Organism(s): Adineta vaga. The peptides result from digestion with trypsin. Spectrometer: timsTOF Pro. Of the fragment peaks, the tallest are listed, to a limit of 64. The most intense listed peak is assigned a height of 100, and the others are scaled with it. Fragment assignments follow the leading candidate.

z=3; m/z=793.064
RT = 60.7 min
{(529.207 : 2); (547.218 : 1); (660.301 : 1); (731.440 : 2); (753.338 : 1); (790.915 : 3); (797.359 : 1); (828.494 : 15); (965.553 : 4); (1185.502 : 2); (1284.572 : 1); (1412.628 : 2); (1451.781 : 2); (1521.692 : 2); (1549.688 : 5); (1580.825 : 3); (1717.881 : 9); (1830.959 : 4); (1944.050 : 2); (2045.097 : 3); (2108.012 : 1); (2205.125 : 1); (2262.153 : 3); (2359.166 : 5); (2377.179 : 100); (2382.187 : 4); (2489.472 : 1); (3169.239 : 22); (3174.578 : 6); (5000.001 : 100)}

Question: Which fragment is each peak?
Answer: {"y7": 731.440, "y8": 828.494, "y9": 965.553, "y13": 1451.781, "y14": 1580.825, "y14++": 790.915, "y15": 1717.881, "y16": 1830.959, "y17": 1944.050, "y18": 2045.097, "y19": 2205.125, "y20": 2262.153, "b5": 547.218, "b6": 660.301, "b7": 797.359, "b10": 1185.502, "b11": 1284.572, "b12": 1412.628, "b13": 1549.688, "b5-H2O": 529.207, "a13": 1521.692, "precursor": 2377.179}

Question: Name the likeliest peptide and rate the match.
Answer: DGC[+57.0215]TLLHEMQVQHPTASLIAR, secure, 99%